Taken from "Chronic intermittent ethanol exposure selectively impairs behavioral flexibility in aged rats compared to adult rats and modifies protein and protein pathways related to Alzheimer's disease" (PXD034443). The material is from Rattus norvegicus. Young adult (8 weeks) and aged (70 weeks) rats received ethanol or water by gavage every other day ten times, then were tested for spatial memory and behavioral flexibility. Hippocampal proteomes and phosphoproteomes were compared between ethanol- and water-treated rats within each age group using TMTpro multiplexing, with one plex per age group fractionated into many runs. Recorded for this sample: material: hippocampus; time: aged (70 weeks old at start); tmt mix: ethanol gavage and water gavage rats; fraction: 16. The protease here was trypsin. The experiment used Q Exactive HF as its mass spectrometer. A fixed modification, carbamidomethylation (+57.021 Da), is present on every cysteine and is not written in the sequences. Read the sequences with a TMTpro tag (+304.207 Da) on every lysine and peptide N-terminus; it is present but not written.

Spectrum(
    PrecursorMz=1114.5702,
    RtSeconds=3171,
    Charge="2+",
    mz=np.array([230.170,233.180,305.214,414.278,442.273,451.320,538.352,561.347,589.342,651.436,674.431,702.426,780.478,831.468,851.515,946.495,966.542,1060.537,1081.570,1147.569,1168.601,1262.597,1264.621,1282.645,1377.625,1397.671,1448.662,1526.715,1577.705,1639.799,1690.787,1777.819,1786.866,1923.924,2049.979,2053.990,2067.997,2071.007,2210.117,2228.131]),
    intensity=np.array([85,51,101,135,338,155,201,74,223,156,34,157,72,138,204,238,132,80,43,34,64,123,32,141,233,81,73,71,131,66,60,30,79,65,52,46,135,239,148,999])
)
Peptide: HFLEDNSDDAELSK (99%)
Molecular formula: C84[13C]14H152N20[15N]4O34 | Intensity explained: 85% | Protein: Septin-4 (Septin4, A0A096MJN4) | Species: Rattus norvegicus
Explained peaks: cleaved tag at 305.214, a1 at 414.278, b1 at 442.273, y1 at 451.320, y2 at 538.352, a2 at 561.347, b2 at 589.342, y3 at 651.436, a3 at 674.431, b3 at 702.426, y4 at 780.478, b4 at 831.468, y5 at 851.515, b5 at 946.495, y6 at 966.542, b6 at 1060.537, y7 at 1081.570, b7 at 1147.569, y8 at 1168.601, b8 at 1262.597, y9 at 1282.645, b9 at 1377.625, y10 at 1397.671, b10 at 1448.662, y11 at 1526.715, b11 at 1577.705, y12 at 1639.799, b12 at 1690.787, b13 at 1777.819, y13 at 1786.866, precursor at 2228.131